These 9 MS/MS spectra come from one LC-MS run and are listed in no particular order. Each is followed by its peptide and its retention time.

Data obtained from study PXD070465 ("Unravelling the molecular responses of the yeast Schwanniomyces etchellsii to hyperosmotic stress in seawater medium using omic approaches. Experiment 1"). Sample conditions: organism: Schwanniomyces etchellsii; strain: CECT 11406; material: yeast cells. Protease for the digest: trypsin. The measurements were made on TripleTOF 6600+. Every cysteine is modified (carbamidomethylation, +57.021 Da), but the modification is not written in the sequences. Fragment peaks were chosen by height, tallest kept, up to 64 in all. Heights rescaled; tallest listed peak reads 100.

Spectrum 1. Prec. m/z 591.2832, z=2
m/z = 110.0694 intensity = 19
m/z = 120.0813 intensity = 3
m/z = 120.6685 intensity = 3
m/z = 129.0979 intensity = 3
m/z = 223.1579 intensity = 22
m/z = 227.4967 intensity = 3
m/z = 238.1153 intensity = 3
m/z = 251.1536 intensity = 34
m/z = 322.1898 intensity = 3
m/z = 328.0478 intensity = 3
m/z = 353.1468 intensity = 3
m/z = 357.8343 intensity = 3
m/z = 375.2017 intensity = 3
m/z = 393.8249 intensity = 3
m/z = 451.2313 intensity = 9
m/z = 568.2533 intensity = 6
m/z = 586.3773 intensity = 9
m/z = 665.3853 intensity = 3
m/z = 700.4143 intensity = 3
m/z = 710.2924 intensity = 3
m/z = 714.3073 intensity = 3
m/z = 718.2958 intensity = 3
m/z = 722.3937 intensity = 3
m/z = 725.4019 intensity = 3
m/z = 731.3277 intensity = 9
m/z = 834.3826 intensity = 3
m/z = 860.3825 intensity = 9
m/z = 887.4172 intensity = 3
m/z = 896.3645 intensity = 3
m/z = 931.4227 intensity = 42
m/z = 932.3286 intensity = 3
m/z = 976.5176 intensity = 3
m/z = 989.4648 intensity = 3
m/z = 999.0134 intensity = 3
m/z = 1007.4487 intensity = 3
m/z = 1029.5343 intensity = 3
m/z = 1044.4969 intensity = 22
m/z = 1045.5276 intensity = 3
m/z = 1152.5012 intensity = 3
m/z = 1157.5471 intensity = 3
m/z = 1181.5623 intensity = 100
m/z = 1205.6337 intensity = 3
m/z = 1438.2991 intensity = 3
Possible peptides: {"HIAEYYTER": "high, 99%"}
Peak assignments: [(1181.5623, "parent"), (931.4227, "y7"), (251.1536, "b2"), (223.1579, "a2"), (1044.4969, "y8"), (110.0694, "H immonium"), (451.2313, "b4"), (731.3277, "y5"), (860.3825, "y6"), (322.1898, "b3"), (714.3073, "y5-NH3"), (1007.4487, "b8")]
Elution time: 9.1 minutes

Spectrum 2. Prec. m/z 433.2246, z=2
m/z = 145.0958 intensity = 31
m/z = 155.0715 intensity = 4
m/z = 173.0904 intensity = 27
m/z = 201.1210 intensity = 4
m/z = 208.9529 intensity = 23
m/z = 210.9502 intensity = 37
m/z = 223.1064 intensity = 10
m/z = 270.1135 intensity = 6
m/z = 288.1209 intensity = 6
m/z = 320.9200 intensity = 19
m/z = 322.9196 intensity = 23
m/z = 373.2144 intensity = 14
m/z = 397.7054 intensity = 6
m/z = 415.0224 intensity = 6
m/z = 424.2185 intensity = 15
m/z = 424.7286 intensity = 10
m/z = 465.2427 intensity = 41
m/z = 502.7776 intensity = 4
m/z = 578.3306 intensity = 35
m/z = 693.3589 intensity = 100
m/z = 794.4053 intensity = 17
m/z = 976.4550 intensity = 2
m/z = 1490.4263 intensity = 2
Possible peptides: {"ATDIGFNK": "high, 99%"}
Peak assignments: [(693.3589, "y6"), (465.2427, "y4"), (578.3306, "y5"), (145.0958, "a2"), (173.0904, "b2"), (794.4053, "y7"), (424.2185, "parent-H2O++"), (270.1135, "b3-H2O"), (288.1209, "b3"), (397.7054, "y7++")]
Elution time: 10.8 minutes

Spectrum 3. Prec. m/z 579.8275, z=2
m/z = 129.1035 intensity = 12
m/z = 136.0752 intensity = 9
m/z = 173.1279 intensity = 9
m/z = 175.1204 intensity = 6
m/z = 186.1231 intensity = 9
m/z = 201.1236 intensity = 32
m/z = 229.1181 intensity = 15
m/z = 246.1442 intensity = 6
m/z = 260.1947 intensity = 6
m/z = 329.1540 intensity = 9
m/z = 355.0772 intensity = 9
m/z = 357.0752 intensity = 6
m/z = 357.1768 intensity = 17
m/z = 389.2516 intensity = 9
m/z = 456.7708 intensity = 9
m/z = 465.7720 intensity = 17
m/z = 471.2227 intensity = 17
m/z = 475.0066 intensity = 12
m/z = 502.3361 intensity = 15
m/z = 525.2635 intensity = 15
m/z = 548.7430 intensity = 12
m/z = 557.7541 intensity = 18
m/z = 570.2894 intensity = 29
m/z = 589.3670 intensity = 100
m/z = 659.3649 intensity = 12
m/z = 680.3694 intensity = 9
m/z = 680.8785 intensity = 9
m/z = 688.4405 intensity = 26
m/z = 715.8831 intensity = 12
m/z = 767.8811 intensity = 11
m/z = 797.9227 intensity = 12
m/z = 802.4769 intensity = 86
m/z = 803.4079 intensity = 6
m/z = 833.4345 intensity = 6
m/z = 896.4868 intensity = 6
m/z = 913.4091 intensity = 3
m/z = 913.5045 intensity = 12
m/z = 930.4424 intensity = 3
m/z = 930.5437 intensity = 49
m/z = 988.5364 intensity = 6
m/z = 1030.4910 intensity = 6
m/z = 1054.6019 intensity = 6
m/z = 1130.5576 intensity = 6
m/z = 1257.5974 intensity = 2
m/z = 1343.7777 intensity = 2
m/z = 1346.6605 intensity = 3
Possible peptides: {"DLQNVSLTLR": "high, 99%"}
Peak assignments: [(589.3670, "y5"), (802.4769, "y7"), (930.5437, "y8"), (201.1236, "a2"), (570.2894, "b5"), (688.4405, "y6"), (357.1768, "b3"), (465.7720, "y8++"), (471.2227, "b4"), (229.1181, "b2"), (502.3361, "y4"), (913.5045, "y8-NH3"), (389.2516, "y3"), (456.7708, "y8-H2O++"), (175.1204, "y1")]
Elution time: 21.9 minutes

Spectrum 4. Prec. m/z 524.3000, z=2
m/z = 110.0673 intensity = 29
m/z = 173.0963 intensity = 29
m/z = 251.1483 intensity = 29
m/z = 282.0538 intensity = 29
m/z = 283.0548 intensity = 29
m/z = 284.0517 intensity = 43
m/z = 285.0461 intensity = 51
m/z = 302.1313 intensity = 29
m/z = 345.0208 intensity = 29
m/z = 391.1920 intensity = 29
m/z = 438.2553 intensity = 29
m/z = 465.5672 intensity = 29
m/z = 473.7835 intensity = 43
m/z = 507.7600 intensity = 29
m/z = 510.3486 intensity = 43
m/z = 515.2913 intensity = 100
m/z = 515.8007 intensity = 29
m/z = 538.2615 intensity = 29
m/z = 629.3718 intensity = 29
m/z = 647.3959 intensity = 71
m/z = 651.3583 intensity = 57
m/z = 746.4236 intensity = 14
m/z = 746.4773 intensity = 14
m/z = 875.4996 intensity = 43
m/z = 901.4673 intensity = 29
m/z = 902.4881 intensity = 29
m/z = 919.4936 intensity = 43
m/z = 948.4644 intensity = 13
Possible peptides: {"TAEVHIIHK": "high, 99%"}
Peak assignments: [(515.2913, "parent-H2O++"), (647.3959, "y5"), (651.3583, "b6"), (473.7835, "y8++"), (510.3486, "y4"), (875.4996, "y7"), (251.1483, "int HI"), (302.1313, "b3"), (438.2553, "y7++"), (538.2615, "b5"), (746.4236, "b7-H2O"), (746.4773, "y6")]
Elution time: 6.3 minutes

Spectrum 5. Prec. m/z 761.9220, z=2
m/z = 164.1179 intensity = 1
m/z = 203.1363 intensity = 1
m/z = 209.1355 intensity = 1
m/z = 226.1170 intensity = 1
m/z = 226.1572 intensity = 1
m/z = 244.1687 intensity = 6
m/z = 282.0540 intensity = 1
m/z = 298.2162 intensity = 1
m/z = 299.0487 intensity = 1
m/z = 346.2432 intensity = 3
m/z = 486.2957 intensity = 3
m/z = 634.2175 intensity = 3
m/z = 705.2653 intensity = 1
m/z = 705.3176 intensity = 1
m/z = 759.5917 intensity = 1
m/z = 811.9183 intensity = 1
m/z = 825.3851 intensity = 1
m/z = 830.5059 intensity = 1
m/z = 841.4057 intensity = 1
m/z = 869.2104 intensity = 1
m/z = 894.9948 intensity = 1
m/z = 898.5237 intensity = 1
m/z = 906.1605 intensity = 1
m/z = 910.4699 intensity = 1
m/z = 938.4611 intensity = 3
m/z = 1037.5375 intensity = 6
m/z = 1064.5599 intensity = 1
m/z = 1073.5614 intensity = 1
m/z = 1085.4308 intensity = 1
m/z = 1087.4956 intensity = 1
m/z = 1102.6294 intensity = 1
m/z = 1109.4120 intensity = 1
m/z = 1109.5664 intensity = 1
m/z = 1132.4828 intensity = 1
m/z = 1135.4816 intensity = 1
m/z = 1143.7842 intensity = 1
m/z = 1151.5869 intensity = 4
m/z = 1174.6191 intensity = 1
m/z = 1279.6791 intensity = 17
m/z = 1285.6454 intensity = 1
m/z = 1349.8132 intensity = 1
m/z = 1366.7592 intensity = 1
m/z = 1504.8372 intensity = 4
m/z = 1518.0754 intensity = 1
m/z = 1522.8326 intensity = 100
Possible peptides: {"RYFEGTALVNKPK": "high, 99%"}
Peak assignments: [(1522.8326, "parent"), (1279.6791, "b11"), (244.1687, "y2"), (1037.5375, "b9"), (1151.5869, "b10"), (486.2957, "y4"), (938.4611, "b8"), (1366.7592, "y12"), (825.3851, "b7"), (910.4699, "a8")]
Elution time: 12.1 minutes

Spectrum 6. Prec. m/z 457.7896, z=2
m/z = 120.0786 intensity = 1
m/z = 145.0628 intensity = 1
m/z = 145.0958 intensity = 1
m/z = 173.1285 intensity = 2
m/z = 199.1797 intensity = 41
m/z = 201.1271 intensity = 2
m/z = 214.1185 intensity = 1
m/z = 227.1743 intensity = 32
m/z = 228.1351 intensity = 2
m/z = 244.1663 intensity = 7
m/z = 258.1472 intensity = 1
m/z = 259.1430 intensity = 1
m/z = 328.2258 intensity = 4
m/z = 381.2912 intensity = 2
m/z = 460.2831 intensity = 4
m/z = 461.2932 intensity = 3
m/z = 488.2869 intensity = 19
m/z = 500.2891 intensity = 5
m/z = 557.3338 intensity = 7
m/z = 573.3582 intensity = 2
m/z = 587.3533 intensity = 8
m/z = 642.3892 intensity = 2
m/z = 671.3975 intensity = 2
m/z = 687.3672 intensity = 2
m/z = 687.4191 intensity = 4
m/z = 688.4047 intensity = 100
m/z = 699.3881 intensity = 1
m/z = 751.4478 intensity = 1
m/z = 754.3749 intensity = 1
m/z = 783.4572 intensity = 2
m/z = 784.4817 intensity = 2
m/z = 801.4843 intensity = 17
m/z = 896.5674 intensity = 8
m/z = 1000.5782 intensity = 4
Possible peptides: {"IITVPFPK": "high, 99%"}
Peak assignments: [(688.4047, "y6"), (199.1797, "a2"), (227.1743, "b2"), (488.2869, "y4"), (801.4843, "y7"), (587.3533, "y5"), (244.1663, "y2"), (328.2258, "b3"), (120.0786, "F immonium")]
Elution time: 23.2 minutes

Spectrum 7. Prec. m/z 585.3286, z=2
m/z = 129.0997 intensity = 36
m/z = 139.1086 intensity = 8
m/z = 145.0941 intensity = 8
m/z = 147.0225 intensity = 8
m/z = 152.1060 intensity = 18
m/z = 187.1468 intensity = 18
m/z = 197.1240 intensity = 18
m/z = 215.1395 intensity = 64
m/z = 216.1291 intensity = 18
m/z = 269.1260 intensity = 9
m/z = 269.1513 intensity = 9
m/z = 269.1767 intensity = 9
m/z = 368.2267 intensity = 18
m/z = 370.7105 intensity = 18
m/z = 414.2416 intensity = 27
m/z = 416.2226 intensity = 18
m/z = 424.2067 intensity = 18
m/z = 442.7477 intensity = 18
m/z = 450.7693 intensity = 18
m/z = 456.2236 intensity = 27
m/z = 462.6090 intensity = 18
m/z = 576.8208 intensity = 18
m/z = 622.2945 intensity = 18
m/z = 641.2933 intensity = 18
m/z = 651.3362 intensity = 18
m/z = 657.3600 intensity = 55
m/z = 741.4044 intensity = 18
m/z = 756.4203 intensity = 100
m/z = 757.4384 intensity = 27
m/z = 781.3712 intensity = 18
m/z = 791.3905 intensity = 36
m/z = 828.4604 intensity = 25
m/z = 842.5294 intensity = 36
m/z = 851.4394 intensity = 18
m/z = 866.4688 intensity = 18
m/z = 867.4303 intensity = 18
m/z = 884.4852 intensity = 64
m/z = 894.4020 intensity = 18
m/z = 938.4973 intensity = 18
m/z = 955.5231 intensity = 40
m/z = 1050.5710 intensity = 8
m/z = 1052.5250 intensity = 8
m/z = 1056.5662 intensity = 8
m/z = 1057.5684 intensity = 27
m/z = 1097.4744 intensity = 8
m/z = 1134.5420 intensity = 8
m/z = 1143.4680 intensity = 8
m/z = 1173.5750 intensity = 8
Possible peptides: {"LTAQVINDAPK": "high, 99%"}
Peak assignments: [(756.4203, "y7"), (215.1395, "b2"), (884.4852, "y8"), (657.3600, "y6"), (955.5231, "y9"), (414.2416, "b4"), (187.1468, "a2"), (442.7477, "y8++"), (576.8208, "parent-NH3++"), (866.4688, "y8-H2O"), (938.4973, "y9-NH3"), (1056.5662, "y10")]
Elution time: 13.9 minutes

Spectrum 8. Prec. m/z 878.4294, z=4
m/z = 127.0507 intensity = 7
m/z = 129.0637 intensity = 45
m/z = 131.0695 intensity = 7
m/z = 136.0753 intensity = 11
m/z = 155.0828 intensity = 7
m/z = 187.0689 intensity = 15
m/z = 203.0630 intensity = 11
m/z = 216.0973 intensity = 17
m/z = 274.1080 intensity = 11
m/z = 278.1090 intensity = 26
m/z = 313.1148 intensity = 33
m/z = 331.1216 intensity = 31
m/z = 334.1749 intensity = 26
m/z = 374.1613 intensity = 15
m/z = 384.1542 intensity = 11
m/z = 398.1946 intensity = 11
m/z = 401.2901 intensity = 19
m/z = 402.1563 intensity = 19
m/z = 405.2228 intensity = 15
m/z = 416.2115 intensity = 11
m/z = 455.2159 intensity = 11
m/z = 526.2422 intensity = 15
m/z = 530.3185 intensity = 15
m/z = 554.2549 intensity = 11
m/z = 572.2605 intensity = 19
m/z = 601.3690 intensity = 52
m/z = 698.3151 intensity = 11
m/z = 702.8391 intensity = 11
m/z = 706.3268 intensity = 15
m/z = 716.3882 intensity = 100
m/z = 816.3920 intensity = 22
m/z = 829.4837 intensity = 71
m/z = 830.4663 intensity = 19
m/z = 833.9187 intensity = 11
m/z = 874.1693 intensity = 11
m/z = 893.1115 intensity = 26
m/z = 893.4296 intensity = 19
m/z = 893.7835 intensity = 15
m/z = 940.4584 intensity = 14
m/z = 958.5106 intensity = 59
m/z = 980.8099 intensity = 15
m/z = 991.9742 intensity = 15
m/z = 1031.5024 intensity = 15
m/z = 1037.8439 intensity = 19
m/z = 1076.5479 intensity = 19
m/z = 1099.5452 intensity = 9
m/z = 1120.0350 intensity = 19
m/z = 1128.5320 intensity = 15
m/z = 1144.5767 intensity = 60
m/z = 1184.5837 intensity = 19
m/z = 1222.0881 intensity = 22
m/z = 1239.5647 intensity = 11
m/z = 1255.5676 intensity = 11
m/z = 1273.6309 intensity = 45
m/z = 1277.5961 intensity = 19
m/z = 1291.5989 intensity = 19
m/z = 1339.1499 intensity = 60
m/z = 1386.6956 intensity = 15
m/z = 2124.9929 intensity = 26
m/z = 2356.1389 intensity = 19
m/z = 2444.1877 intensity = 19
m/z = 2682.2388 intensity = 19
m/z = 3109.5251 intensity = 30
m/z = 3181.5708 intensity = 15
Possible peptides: {"GASDAGLYVPHSPNRFPGWDIEGEELDAELLR": "high, 99%"}
Peak assignments: [(716.3882, "y6"), (829.4837, "y7"), (1144.5767, "y10"), (1339.1499, "y23++"), (958.5106, "y8"), (601.3690, "y5"), (129.0637, "b2"), (1273.6309, "y11"), (313.1148, "b4-H2O"), (331.1216, "b4"), (3109.5251, "y27"), (334.1749, "int GLY"), (893.1115, "y23+++"), (2124.9929, "b20"), (816.3920, "b9-H2O"), (1222.0881, "y21++"), (2356.1389, "y20"), (402.1563, "b5"), (572.2605, "b7"), (401.2901, "y3"), (2682.2388, "b25"), (216.0973, "b3"), (187.0689, "int DA"), (530.3185, "y4"), (1386.6956, "y12"), (203.0630, "int SD"), (136.0753, "Y immonium"), (384.1542, "b5-H2O"), (554.2549, "b7-H2O"), (698.3151, "int PGWDIE"), (874.1693, "parent-NH3++++")]
Elution time: 32.6 minutes

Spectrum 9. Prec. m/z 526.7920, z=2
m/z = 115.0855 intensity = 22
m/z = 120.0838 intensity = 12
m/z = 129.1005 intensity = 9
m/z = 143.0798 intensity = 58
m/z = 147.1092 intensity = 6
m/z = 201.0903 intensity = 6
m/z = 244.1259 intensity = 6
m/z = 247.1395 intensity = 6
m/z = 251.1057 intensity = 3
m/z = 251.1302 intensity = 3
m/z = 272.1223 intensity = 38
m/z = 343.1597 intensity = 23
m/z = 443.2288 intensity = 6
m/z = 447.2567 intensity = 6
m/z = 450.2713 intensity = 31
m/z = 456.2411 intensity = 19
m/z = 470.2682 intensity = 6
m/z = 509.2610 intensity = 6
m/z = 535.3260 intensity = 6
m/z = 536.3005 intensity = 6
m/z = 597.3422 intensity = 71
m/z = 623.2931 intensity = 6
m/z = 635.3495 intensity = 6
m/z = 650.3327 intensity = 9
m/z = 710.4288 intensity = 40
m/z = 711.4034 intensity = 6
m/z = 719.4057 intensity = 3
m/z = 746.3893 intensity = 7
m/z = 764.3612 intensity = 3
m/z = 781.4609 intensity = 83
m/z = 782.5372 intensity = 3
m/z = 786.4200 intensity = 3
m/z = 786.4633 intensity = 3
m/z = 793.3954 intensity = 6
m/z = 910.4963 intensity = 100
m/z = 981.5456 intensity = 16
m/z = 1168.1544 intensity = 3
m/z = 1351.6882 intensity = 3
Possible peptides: {"AAEAIFGFVK": "high, 99%"}
Peak assignments: [(910.4963, "y8"), (781.4609, "y7"), (597.3422, "y5"), (143.0798, "b2"), (710.4288, "y6"), (272.1223, "b3"), (450.2713, "y4"), (343.1597, "b4"), (115.0855, "a2"), (456.2411, "b5"), (981.5456, "y9"), (129.1005, "y1-H2O"), (244.1259, "a3")]
Elution time: 27.0 minutes